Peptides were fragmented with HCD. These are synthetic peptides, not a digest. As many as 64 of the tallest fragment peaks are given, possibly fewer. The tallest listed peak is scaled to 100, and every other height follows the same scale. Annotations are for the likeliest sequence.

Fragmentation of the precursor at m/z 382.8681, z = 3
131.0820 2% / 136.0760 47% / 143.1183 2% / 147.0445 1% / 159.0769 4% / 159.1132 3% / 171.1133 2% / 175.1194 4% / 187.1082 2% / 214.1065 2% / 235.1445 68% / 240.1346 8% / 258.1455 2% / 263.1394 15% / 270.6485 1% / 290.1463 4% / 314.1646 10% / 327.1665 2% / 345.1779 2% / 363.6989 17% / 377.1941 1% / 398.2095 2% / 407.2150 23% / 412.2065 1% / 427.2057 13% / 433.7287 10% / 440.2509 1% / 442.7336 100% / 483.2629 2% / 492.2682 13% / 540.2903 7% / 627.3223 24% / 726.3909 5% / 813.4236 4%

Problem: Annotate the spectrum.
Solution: y1+ +R (175.1194), y2+ +D (290.1463), y3+ +H (427.2057), y3++ (214.1065), y4+ +L (540.2903), y4++ (270.6485), y5+ +S (627.3223), y5++ (314.1646), y6+ +V (726.3909), y6++ (363.6989), y7+ +S (813.4236), y7++ (407.2150), y8++ +A (442.7336), y9++ +V (492.2682), b2+ +YV (263.1394), y7-H2O++ (398.2095), y8-H2O++ (433.7287), y9-H2O++ (483.2629), a2+ (235.1445), precursor-NH3+++ (377.1941), internal AS-CO (131.0820), internal VA-CO (143.1183), internal AS (159.0769), internal SV-CO (159.1132), internal VA (171.1133), internal SV (187.1082), internal VAS-H2O (240.1346), internal VAS (258.1455), internal ASVS (345.1779), imm Y (136.0760)

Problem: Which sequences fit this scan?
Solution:
#1 YVASVSLHDR (0.99)

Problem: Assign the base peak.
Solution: m/z 442.7336 represents y8++, namely the last 8 residues (ASVSLHDR), charge 2+.

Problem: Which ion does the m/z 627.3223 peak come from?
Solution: The peak at m/z 627.3223 is the ion y5+, which here means the last 5 residues (SLHDR), charge 1+.

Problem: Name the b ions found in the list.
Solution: b2.

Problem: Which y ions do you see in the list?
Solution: y1, y2, y3, y4, y5, y6, y7, y8 and y9.